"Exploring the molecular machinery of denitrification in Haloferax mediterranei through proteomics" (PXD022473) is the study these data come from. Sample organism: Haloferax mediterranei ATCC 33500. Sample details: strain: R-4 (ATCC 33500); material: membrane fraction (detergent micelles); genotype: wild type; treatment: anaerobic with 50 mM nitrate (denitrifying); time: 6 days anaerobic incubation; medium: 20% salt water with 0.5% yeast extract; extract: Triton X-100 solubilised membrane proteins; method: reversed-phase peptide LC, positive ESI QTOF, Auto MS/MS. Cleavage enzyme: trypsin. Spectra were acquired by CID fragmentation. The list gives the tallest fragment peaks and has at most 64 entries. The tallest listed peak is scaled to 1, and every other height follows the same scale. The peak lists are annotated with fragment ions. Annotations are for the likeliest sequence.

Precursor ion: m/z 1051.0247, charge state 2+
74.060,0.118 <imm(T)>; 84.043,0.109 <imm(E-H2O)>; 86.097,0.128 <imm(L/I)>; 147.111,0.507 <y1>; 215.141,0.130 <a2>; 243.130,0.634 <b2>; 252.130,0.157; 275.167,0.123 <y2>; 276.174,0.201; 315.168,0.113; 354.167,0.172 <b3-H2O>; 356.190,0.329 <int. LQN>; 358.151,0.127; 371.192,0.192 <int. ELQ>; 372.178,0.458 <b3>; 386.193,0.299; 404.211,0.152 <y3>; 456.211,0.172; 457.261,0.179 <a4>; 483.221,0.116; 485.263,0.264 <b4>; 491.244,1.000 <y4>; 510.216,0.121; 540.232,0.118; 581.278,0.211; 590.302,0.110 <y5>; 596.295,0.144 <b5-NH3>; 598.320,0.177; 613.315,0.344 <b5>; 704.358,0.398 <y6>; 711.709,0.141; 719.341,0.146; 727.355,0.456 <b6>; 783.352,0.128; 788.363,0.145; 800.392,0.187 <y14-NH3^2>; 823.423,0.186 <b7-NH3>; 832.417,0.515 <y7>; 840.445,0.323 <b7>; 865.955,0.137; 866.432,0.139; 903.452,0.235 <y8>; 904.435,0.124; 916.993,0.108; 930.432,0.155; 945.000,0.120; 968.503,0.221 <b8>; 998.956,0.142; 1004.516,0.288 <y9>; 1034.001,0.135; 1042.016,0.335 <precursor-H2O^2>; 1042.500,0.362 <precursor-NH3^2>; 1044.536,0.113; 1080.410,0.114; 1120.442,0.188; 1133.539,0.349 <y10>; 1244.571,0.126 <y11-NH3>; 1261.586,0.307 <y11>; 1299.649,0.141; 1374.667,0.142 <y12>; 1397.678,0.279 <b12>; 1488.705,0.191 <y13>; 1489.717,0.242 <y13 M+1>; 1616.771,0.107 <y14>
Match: LEELQNLQETAQNVSEQK
Confidence in the match: 99%
Also possible: none
Calculated mass: 2100.0335 Da
Mass error: +0.6 ppm
Explained intensity: 72%
Backbone bonds with an ion: 16 of 17
Protein: Prefoldin subunit beta (pfdB, I3R287)
Species: Haloferax mediterranei